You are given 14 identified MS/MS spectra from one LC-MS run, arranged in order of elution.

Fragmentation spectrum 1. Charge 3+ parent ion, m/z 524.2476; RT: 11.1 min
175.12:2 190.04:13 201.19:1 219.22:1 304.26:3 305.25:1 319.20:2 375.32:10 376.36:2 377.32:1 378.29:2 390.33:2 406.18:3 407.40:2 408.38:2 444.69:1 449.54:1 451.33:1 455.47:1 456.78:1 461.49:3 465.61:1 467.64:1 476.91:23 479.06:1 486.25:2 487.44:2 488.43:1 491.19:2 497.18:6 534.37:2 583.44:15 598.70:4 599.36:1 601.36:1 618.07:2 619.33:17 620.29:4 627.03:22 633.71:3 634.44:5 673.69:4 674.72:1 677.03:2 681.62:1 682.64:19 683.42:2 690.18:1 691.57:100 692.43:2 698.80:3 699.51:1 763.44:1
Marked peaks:
m/z 304.26: y2
m/z 375.32: y3
m/z 619.33: y5
m/z 583.44: y7++
m/z 627.03: y8++
m/z 691.57: y9++
m/z 461.49: y9+++
m/z 190.04: b1
m/z 319.20: b2
m/z 406.18: b3
m/z 476.91: b5++
m/z 598.70: b7++
m/z 634.44: b8++
m/z 698.80: b9++
m/z 486.25: y4-H2O
m/z 618.07: y8-H2O++
m/z 682.64: y9-H2O++
m/z 376.36: y3 isotope
m/z 620.29: y5 isotope
Likeliest peptide: [Acetyl]-M[Oxidation]ESNK[iTRAQ8plex]DEAER
Confidence in the match: firm
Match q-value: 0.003

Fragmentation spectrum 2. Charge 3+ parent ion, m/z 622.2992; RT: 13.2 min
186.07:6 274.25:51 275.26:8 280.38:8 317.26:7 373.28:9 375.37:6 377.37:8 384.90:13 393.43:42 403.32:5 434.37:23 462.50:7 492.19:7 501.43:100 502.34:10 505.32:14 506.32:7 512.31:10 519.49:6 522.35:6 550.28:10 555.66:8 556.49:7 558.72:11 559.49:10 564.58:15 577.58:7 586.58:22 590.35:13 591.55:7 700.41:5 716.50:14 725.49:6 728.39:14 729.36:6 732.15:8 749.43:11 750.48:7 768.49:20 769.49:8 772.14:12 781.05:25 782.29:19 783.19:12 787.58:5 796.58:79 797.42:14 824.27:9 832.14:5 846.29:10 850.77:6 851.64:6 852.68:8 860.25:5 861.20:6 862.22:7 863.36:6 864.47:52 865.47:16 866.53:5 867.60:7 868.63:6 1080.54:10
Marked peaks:
m/z 274.25: y2
m/z 403.32: y3
m/z 280.38: y4++
m/z 393.43: y6++
m/z 501.43: y8++
m/z 558.72: y9++
m/z 373.28: y9+++
m/z 716.50: y12++
m/z 434.37: b1
m/z 505.32: b2
m/z 749.43: b4
m/z 864.47: b5
m/z 1080.54: b7
m/z 732.15: b10++
m/z 796.58: b11++
m/z 768.49: y6-NH3
m/z 769.49: y6-NH3 isotope
m/z 865.47: b5 isotope
Likeliest peptide: [iTRAQ8plex]-EADEDSEPEREVR
Confidence in the match: firm
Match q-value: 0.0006

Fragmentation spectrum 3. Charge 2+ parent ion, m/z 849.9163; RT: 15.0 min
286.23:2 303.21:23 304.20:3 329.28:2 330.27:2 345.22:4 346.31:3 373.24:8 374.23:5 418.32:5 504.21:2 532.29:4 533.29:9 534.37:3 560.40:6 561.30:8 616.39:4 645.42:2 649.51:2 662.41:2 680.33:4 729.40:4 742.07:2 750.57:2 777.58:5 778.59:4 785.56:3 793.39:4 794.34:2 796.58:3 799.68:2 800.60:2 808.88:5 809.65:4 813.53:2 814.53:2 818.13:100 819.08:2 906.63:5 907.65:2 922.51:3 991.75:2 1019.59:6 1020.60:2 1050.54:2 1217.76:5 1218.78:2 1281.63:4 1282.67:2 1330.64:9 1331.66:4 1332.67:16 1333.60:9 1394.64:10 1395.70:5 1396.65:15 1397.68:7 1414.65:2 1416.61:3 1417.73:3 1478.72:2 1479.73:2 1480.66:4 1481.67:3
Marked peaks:
m/z 303.21: y2
m/z 418.32: y3
m/z 533.29: y4
m/z 680.33: y5
m/z 793.39: y6
m/z 922.51: y7
m/z 1050.54: y8
m/z 785.56: y10++
m/z 649.51: b3
m/z 777.58: b4
m/z 906.63: b5
m/z 1019.59: b6
m/z 1281.63: b8
m/z 1396.65: b9
m/z 534.37: y4 isotope
m/z 794.34: y6 isotope
m/z 907.65: b5 isotope
m/z 1020.60: b6 isotope
m/z 1282.67: b8 isotope
m/z 1397.68: b9 isotope
Likeliest peptide: [Acetyl]-SSK[iTRAQ8plex]QEIM[Oxidation]DDQR
Confidence in the match: firm
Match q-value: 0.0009

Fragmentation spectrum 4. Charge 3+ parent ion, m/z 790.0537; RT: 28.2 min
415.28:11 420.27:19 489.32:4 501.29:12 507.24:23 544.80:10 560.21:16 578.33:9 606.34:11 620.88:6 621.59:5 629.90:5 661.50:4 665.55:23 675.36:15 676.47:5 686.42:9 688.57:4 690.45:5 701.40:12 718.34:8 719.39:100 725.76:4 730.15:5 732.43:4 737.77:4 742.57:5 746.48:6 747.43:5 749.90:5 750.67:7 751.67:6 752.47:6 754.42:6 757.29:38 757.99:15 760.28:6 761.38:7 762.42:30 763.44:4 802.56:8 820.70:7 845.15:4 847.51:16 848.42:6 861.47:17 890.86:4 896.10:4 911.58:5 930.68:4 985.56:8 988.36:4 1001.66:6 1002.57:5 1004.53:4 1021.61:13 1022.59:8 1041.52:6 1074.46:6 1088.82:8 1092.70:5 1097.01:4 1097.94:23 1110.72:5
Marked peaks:
m/z 847.51: y8
m/z 1021.61: y10
m/z 1092.70: y11
m/z 719.39: y15++
m/z 606.34: b3
m/z 802.56: b5
m/z 930.68: b6
m/z 1001.66: b7
m/z 718.34: b12++
m/z 1097.94: b20++
m/z 665.55: b11-H2O++
m/z 848.42: y8 isotope
m/z 1002.57: b7 isotope
m/z 1022.59: y10 isotope
Likeliest peptide: [iTRAQ8plex]-TAEPVQASSTASSGNSDDAIR
Confidence in the match: good
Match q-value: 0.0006

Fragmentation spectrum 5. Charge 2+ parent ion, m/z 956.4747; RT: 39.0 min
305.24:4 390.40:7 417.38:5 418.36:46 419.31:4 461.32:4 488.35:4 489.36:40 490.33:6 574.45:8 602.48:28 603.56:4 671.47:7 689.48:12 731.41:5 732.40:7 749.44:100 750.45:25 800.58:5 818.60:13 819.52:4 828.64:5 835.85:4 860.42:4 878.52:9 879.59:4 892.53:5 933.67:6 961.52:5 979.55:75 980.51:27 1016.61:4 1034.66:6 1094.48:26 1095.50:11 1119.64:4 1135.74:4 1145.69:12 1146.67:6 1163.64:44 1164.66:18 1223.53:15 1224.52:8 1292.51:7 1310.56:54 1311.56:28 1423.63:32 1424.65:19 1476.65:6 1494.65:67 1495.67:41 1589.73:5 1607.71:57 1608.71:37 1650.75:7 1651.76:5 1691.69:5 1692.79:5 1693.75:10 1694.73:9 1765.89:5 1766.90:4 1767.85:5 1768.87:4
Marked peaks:
m/z 749.44: y7
m/z 878.52: y8
m/z 979.55: y9
m/z 1094.48: y10
m/z 1223.53: y11
m/z 1310.56: y12
m/z 1423.63: y13
m/z 1494.65: y14
m/z 418.36: b1
m/z 489.36: b2
m/z 602.48: b3
m/z 689.48: b4
m/z 818.60: b5
m/z 933.67: b6
m/z 1034.66: b7
m/z 1163.64: b8
m/z 1650.75: b13
m/z 731.41: y7-H2O
m/z 732.40: y7-NH3
m/z 860.42: y8-H2O
m/z 961.52: y9-H2O
m/z 1292.51: y12-H2O
m/z 1476.65: y14-H2O
m/z 671.47: b4-H2O
m/z 800.58: b5-H2O
m/z 1016.61: b7-H2O
m/z 1145.69: b8-H2O
m/z 390.40: a1
m/z 574.45: a3
m/z 419.31: b1 isotope
m/z 603.56: b3 isotope
m/z 750.45: y7 isotope
m/z 819.52: b5 isotope
m/z 879.59: y8 isotope
m/z 980.51: y9 isotope
m/z 1095.50: y10 isotope
m/z 1146.67: b8-H2O isotope
m/z 1164.66: b8 isotope
m/z 1224.52: y11 isotope
m/z 1311.56: y12 isotope
m/z 1424.65: y13 isotope
m/z 1495.67: y14 isotope
m/z 1651.76: b13 isotope
Likeliest peptide: [iTRAQ8plex]-LALSEDTEPSSSESR
Confidence in the match: firm
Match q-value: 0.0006

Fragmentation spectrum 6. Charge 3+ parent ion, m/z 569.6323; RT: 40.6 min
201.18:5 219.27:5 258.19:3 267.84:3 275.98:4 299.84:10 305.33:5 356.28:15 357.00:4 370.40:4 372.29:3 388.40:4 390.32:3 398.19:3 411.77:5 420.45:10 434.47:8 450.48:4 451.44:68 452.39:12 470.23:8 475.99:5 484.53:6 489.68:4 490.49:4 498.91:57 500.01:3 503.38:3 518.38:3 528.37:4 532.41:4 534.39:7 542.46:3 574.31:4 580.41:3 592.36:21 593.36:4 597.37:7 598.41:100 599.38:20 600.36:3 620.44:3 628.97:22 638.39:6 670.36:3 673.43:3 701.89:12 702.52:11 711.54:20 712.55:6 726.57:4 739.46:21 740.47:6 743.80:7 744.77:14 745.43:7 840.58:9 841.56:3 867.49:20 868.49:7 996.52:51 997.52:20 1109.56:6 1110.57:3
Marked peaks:
m/z 451.44: y1
m/z 598.41: y2
m/z 299.84: y2++
m/z 711.54: y3
m/z 356.28: y3++
m/z 840.58: y4
m/z 420.45: b1
m/z 592.36: b3
m/z 739.46: b4
m/z 370.40: b4++
m/z 867.49: b5
m/z 996.52: b6
m/z 498.91: b6++
m/z 1109.56: b7
m/z 628.97: b8++
m/z 580.41: y2-H2O
m/z 452.39: y1 isotope
m/z 593.36: b3 isotope
m/z 599.38: y2 isotope
m/z 712.55: y3 isotope
m/z 740.47: b4 isotope
m/z 841.56: y4 isotope
m/z 868.49: b5 isotope
m/z 997.52: b6 isotope
m/z 1110.57: b7 isotope
Likeliest peptide: [iTRAQ8plex]-DGDFQELM[Oxidation]K[iTRAQ8plex]
Confidence in the match: firm
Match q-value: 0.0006

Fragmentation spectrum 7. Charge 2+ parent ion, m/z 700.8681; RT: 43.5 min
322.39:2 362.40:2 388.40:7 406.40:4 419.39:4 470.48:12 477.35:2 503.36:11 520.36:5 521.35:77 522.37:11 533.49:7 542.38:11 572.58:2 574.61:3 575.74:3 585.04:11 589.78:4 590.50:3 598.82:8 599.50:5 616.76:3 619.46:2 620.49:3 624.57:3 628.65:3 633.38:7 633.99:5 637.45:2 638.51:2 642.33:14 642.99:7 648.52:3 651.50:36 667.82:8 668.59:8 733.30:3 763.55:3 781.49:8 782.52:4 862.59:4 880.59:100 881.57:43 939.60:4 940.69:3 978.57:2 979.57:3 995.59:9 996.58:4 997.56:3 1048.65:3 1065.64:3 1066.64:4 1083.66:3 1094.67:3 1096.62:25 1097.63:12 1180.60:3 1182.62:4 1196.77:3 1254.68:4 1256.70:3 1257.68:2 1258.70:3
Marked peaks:
m/z 880.59: y8
m/z 995.59: y9
m/z 406.40: b1
m/z 521.35: b2
m/z 668.59: b3
m/z 939.60: b5
m/z 470.48: b5++
m/z 996.58: b6
m/z 1083.66: b7
m/z 542.38: b7++
m/z 1196.77: b8
m/z 598.82: b8++
m/z 642.33: b9++
m/z 862.59: y8-H2O
m/z 503.36: b2-H2O
m/z 979.57: b6-NH3
m/z 1065.64: b7-H2O
m/z 1066.64: b7-NH3
m/z 522.37: b2 isotope
m/z 881.57: y8 isotope
m/z 940.69: b5 isotope
m/z 997.56: b6 isotope
Likeliest peptide: [iTRAQ8plex]-TDFRDGSISV
Confidence in the match: firm
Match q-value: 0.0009

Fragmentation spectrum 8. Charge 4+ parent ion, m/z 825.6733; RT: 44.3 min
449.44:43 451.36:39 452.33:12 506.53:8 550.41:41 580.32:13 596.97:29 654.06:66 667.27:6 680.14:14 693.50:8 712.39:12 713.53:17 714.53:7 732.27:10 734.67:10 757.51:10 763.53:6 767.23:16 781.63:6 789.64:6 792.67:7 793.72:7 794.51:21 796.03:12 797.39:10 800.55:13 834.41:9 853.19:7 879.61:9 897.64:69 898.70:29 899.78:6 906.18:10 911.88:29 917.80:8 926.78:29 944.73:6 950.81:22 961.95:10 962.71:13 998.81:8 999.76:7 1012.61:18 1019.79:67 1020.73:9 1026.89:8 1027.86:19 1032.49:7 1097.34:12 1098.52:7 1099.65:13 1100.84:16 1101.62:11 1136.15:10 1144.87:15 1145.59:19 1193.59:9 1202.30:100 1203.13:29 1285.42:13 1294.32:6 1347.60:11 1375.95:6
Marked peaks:
m/z 451.36: y1
m/z 550.41: y2
m/z 713.53: y3
m/z 800.55: y4
m/z 897.64: y5
m/z 449.44: y5++
m/z 1012.61: y6
m/z 1099.65: y7
m/z 596.97: b5++
m/z 654.06: b6++
m/z 767.23: b8++
m/z 853.19: b10++
m/z 926.78: b11++
m/z 961.95: b12++
m/z 1019.79: b13++
m/z 1144.87: b15++
m/z 1202.30: b16++
m/z 1294.32: b18++
m/z 879.61: y5-H2O
m/z 789.64: y11-H2O++
m/z 1285.42: b18-H2O++
m/z 452.33: y1 isotope
m/z 714.53: y3 isotope
m/z 898.70: y5 isotope
Likeliest peptide: [iTRAQ8plex]-DK[iTRAQ8plex]LNINPEDGM[Oxidation]ADYSDPSYVK[iTRAQ8plex]
Confidence in the match: firm
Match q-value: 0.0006

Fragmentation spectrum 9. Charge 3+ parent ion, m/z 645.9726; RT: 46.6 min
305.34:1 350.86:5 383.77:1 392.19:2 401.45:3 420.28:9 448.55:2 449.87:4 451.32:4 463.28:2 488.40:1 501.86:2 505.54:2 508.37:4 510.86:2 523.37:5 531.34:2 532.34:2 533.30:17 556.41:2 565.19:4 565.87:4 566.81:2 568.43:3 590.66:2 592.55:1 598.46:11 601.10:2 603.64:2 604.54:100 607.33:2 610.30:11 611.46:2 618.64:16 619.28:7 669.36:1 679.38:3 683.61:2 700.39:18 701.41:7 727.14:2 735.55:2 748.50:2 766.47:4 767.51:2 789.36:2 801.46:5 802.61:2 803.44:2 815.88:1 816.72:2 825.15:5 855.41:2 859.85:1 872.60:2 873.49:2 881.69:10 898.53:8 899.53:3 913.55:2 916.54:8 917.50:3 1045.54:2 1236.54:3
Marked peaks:
m/z 565.87: b8++
m/z 881.69: b15++
Likeliest peptide: [iTRAQ8plex]-HSWSPGSSASSSDSPR
Confidence in the match: good
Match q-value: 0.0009

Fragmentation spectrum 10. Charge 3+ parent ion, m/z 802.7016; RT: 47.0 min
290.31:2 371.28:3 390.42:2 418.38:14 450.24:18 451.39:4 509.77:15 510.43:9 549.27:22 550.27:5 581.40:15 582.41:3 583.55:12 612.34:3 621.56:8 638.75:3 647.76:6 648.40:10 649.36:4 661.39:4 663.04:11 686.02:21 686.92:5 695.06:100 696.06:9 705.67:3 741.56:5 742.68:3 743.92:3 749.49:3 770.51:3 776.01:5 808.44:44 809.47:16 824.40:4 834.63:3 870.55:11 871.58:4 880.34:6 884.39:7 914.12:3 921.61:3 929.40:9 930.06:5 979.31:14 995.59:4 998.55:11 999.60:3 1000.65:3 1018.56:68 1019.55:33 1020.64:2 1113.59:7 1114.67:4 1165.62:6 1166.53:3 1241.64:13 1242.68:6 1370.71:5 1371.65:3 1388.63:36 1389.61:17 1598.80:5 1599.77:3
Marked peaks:
m/z 290.31: y2
m/z 450.24: y3
m/z 549.27: y4
m/z 648.40: y5
m/z 808.44: y6
m/z 921.61: y7
m/z 1018.56: y8
m/z 509.77: y8++
m/z 1165.62: y9
m/z 583.55: y9++
m/z 418.38: b1
m/z 581.40: b2
m/z 741.56: b3
m/z 870.55: b4
m/z 998.55: b5
m/z 1113.59: b6
m/z 1241.64: b7
m/z 1388.63: b8
m/z 695.06: b8++
m/z 1598.80: b10
m/z 929.40: b12++
m/z 979.31: b13++
m/z 824.40: y13-H2O++
m/z 1370.71: b8-H2O
m/z 686.02: b8-H2O++
m/z 390.42: a1
m/z 451.39: y3 isotope
m/z 550.27: y4 isotope
m/z 582.41: b2 isotope
m/z 649.36: y5 isotope
m/z 742.68: b3 isotope
m/z 809.47: y6 isotope
m/z 871.58: b4 isotope
m/z 999.60: b5 isotope
m/z 1019.55: y8 isotope
m/z 1114.67: b6 isotope
m/z 1166.53: y9 isotope
m/z 1242.68: b7 isotope
m/z 1389.61: b8 isotope
m/z 1599.77: b10 isotope
Likeliest peptide: [iTRAQ8plex]-LYC[Carbamidomethyl]EQDQM[Oxidation]PIC[Carbamidomethyl]VVC[Carbamidomethyl]DR
Confidence in the match: firm
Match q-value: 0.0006

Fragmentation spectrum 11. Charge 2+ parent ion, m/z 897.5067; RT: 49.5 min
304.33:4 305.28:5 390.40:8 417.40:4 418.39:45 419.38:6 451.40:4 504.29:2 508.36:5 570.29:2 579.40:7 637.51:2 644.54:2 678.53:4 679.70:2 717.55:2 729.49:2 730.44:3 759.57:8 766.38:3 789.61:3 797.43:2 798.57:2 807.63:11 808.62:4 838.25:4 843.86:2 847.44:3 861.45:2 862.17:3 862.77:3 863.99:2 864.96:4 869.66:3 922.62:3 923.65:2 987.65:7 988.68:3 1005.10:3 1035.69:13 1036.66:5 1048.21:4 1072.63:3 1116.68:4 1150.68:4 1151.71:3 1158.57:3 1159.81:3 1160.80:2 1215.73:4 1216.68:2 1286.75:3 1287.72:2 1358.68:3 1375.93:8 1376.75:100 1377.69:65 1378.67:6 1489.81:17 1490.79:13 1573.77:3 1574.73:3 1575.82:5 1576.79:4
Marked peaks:
m/z 451.40: y1
m/z 508.36: y2
m/z 579.40: y3
m/z 678.53: y4
m/z 807.63: y5
m/z 922.62: y6
m/z 1035.69: y7
m/z 1150.68: y8
m/z 1376.75: y10
m/z 418.39: b1
m/z 644.54: b3
m/z 759.57: b4
m/z 987.65: b6
m/z 1116.68: b7
m/z 1215.73: b8
m/z 1286.75: b9
m/z 789.61: y5-H2O
m/z 390.40: a1
m/z 419.38: b1 isotope
m/z 679.70: y4 isotope
m/z 808.62: y5 isotope
m/z 923.65: y6 isotope
m/z 988.68: b6 isotope
m/z 1036.66: y7 isotope
m/z 1151.71: y8 isotope
m/z 1216.68: b8 isotope
m/z 1287.72: b9 isotope
m/z 1377.69: y10 isotope
Likeliest peptide: [iTRAQ8plex]-IPEDLDEVAGK[iTRAQ8plex]
Confidence in the match: firm
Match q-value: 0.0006

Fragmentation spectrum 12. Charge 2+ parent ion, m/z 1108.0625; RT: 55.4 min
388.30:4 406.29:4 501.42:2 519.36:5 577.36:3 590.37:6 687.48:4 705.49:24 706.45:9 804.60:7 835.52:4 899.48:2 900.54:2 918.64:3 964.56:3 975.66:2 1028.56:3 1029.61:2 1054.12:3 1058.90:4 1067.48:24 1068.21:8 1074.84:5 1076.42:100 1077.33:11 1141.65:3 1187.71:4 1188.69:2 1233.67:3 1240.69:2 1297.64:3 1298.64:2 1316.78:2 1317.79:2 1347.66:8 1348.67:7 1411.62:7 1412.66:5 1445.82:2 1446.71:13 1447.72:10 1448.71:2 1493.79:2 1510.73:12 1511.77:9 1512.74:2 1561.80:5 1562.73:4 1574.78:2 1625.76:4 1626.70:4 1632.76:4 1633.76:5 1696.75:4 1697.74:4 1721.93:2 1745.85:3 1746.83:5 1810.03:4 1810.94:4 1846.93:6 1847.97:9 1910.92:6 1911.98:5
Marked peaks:
m/z 899.48: y7
m/z 1028.56: y8
m/z 1141.65: y9
m/z 1240.69: y10
m/z 1297.64: y11
m/z 1411.62: y12
m/z 1510.73: y13
m/z 1625.76: y14
m/z 1696.75: y15
m/z 406.29: b1
m/z 519.36: b2
m/z 590.37: b3
m/z 705.49: b4
m/z 918.64: b6
m/z 975.66: b7
m/z 1187.71: b9
m/z 1316.78: b10
m/z 1445.82: b11
m/z 1574.78: b12
m/z 1721.93: b13
m/z 1493.79: y13-NH3
m/z 501.42: b2-H2O
m/z 687.48: b4-H2O
m/z 900.54: b6-H2O
m/z 1029.61: y8 isotope
m/z 1188.69: b9 isotope
m/z 1298.64: y11 isotope
m/z 1412.66: y12 isotope
m/z 1511.77: y13 isotope
m/z 1626.70: y14 isotope
m/z 1697.74: y15 isotope
Likeliest peptide: [iTRAQ8plex]-TLADVNGVIEEEFTM[Oxidation]AR
Confidence in the match: firm
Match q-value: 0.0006

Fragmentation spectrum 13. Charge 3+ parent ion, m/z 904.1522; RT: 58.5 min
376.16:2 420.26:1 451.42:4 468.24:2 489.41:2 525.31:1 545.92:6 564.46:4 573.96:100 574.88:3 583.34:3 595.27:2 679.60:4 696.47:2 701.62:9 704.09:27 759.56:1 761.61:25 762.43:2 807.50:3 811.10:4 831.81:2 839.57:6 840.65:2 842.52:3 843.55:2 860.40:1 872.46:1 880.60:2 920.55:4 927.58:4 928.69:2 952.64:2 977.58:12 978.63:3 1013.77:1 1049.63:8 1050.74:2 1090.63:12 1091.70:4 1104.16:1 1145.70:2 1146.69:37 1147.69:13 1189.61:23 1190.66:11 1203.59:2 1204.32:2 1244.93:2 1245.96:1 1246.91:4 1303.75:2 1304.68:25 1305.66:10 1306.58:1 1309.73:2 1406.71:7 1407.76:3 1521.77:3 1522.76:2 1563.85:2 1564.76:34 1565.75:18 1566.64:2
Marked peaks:
m/z 451.42: y1
m/z 564.46: y2
m/z 679.60: y3
m/z 839.57: y4
m/z 1049.63: y6
m/z 1146.69: y7
m/z 573.96: y7++
m/z 1406.71: y9
m/z 704.09: y9++
m/z 1521.77: y10
m/z 761.61: y10++
m/z 811.10: y11++
m/z 807.50: b4
m/z 920.55: b5
m/z 977.58: b6
m/z 1090.63: b7
m/z 545.92: b7++
m/z 1189.61: b8
m/z 1304.68: b9
m/z 701.62: b10++
m/z 1564.76: b11
m/z 927.58: b14-H2O++
m/z 840.65: y4 isotope
m/z 978.63: b6 isotope
m/z 1050.74: y6 isotope
m/z 1091.70: b7 isotope
m/z 1147.69: y7 isotope
m/z 1190.66: b8 isotope
m/z 1305.66: b9 isotope
m/z 1407.76: y9 isotope
m/z 1522.76: y10 isotope
m/z 1565.75: b11 isotope
Likeliest peptide: [iTRAQ8plex]-NLC[Carbamidomethyl]DLGIVDPYPPLC[Carbamidomethyl]DIK[iTRAQ8plex]
Confidence in the match: firm
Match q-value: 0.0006

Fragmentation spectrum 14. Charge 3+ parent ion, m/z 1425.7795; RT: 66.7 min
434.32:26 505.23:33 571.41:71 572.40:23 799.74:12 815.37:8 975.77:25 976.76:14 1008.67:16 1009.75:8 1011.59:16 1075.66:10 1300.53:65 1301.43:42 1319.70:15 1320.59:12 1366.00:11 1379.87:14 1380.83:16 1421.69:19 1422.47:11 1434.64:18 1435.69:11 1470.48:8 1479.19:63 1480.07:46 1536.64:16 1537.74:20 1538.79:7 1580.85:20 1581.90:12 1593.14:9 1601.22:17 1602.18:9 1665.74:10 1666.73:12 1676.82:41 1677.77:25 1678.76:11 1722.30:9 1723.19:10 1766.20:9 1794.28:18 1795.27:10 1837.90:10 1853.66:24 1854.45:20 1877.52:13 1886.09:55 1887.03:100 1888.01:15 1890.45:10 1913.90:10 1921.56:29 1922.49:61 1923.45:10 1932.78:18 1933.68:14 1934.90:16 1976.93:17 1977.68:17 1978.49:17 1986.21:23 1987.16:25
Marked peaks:
m/z 571.41: y5
m/z 1008.67: y9
m/z 799.74: y15++
m/z 975.77: y19++
m/z 1011.59: y20++
m/z 1300.53: y26++
m/z 1421.69: y28++
m/z 1479.19: y29++
m/z 1536.64: y30++
m/z 1601.22: y31++
m/z 1665.74: y32++
m/z 1794.28: y35++
m/z 1837.90: y36++
m/z 1886.09: y37++
m/z 1921.56: y38++
m/z 434.32: b1
m/z 505.23: b2
m/z 1075.66: b8
m/z 1319.70: b10
m/z 1434.64: b11
m/z 1676.82: b13
m/z 1887.03: b15
m/z 1580.85: y15-NH3
m/z 815.37: b6-H2O
m/z 1722.30: y33++ or b32-H2O++
m/z 572.40: y5 isotope
m/z 1009.75: y9 isotope
m/z 1320.59: b10 isotope
m/z 1435.69: b11 isotope
m/z 1581.90: y15-NH3 isotope
m/z 1677.77: b13 isotope
m/z 1888.01: b15 isotope
Likeliest peptide: [iTRAQ8plex]-EAPSGSLEEDDLEPLALALAPALAPAPAPRPPQDLIGLR
Confidence in the match: good
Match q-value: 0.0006

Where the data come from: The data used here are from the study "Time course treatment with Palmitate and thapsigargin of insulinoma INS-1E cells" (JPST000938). The sample was prepared from Rattus rattus. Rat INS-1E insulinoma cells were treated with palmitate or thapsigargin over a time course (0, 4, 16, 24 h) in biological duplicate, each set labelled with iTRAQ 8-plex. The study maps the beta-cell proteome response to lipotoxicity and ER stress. The sample: material: INS-1E insulinoma cells; strain: INS-1E. Protease: trypsin. MS/MS on LTQ Orbitrap Velos, fragmentation by CID. Fragment masses are of low resolution, good to about 0.5 m/z.